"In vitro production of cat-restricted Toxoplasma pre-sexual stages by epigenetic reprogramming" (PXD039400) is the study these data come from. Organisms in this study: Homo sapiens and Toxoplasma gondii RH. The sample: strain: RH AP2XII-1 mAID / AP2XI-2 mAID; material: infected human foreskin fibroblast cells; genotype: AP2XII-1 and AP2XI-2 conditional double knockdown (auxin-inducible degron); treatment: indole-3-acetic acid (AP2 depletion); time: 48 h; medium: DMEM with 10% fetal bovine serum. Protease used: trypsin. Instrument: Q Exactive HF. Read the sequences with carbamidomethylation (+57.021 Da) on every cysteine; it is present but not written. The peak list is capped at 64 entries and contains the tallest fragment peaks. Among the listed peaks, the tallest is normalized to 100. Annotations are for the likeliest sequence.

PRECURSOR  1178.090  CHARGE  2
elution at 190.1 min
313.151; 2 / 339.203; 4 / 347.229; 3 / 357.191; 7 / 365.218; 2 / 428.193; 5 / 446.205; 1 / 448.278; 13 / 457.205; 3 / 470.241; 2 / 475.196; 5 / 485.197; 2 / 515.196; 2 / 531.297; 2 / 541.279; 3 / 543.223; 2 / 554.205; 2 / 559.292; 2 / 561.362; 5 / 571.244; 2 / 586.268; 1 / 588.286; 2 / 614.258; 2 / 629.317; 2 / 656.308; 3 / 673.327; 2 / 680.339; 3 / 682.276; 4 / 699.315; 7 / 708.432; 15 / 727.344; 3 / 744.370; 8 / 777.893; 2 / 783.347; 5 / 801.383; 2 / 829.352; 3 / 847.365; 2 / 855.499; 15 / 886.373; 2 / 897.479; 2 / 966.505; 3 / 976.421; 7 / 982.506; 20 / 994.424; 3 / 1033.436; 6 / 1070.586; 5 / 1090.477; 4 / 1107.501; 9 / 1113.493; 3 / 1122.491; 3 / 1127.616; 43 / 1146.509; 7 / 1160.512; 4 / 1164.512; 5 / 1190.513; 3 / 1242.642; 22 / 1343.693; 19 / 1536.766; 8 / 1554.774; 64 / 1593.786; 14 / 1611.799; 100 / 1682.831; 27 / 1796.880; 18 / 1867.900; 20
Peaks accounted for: y3 +TVK (347.23) | y4 +T (448.28) | y5 +I (561.36) | y6 +F (708.43) | y7 +F (855.50) | y9 +SQ (1070.59) | y10 +G (1127.62) | y11 +N[Deamidated] (1242.64) | y12 +T (1343.69) | y14 +PN (1554.77) | y14^2+ (777.89) | y15 +G (1611.80) | y16 +A (1682.83) | y17 +N (1796.88) | y18 +A (1867.90) | b6 (559.29) | b7 +N (673.33) | b8 +A (744.37) | b9 +G (801.38) | y14-H2O (1536.77) | y15-H2O (1593.79) | b4-H2O (339.20) | b5-H2O (470.24) | b6-H2O (541.28) | b7-NH3 (656.31) | b8-NH3 (727.34) | a6 (531.30) | internal PNT (313.15) | internal PNTN[Deamidated]G (485.20)
Possible peptides:
  GVISMANAGPNTN[Deamidated]GSQFFITTVK: near certain
Backbone bonds with an ion: 14 of 22 | Protein match: Peptidyl-prolyl cis-trans isomerase (BN1205_051860, B9PYI6) | Protein positions: 109-131 | Organism: Toxoplasma gondii | Observed mass: 2354.165 Da